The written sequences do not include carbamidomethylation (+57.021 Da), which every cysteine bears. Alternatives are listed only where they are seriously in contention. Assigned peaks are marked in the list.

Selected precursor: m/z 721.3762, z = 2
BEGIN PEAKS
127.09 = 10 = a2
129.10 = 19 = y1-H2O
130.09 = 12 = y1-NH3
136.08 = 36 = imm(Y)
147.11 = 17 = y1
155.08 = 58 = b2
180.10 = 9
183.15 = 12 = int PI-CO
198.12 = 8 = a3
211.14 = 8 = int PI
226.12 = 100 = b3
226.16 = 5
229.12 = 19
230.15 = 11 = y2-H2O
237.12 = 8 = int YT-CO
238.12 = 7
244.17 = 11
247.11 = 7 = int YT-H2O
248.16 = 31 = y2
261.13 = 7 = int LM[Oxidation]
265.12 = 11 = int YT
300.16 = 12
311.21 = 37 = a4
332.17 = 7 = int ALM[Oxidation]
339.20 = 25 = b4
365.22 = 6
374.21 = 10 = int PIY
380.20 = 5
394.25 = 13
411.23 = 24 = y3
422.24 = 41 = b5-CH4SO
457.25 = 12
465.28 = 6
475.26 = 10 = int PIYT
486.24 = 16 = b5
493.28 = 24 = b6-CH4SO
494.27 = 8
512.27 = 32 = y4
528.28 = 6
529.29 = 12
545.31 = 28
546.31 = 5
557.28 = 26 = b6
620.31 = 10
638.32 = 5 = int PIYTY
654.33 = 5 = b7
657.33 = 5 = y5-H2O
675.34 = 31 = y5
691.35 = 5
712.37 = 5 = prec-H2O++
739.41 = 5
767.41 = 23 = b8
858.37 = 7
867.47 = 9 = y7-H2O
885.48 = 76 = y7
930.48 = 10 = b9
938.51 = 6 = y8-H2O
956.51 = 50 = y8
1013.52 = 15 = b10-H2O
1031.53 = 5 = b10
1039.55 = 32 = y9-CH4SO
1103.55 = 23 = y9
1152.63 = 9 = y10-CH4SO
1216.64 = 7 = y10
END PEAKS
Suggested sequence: PGALM[Oxidation]APIYTYTK
How sure: 0.99
Elemental formula: C67H104N14O19S | Error: +3.9 ppm | Explained intensity: 83% | From protein: 72 kDa type IV collagenase (MMP2, P08253) | Protein positions: 417-429 | Precursor neutral mass: 1440.738 Da

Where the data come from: Sample source (organism): Homo sapiens. The fragments were produced by HCD.